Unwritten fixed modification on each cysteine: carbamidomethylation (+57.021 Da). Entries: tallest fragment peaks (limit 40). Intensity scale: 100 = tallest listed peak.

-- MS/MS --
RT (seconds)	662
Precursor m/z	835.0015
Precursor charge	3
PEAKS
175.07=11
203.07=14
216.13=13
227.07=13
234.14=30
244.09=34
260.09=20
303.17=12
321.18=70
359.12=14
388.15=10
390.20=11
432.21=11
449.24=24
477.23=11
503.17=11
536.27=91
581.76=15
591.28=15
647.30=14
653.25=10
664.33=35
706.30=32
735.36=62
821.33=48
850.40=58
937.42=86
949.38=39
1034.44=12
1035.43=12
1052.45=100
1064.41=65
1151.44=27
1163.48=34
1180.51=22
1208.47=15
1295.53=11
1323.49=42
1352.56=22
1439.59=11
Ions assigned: 234.14: y2, 321.18: y3, 449.24: y4, 536.27: y5, 664.33: y6, 735.36: y7, 850.40: y8, 937.42: y9, 1052.45: y10, 1180.51: y11, 1295.53: y12, 1352.56: y13, 1439.59: y14, 216.13: b2, 303.17: b3, 390.20: b4, 477.23: b5, 591.28: b6, 706.30: b7, 821.33: b8, 949.38: b9, 1064.41: b10, 1151.44: b11, 1208.47: b12, 1323.49: b13, 432.21: y4-NH3, 647.30: y6-NH3, 1034.44: y10-H2O, 1035.43: y10-NH3, 1163.48: y11-NH3, 581.76: y11-H2O(2+), 653.25: b13-H2O(2+), 175.07: SS internal, 203.07: DS internal, 244.09: DQ internal, 260.09: DSG internal, 359.12: DDQ internal, 388.15: QDSG internal
Likeliest peptide: KSSSSNDDQDSGDQDSDAQSQSSK (prob. 99%)
Modified residues: none; Calculated monoisotopic mass: 2501.9862 Da; Error: -1.4 ppm; Share of listed intensity explained: 98%; Backbone bonds with an ion: 21 of 23; Measured neutral mass: 2501.983 Da; Residues the ladder does not order: K1-S2, S23-K24

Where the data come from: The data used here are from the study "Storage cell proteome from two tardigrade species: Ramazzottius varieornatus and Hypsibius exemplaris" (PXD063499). The study covers Ramazzottius varieornatus and Hypsibius exemplaris. Recorded for this sample: material: storage cells; treatment: starved 48 h. The peptides result from digestion with trypsin. How were the spectra acquired? On Orbitrap Exploris 480, using HCD.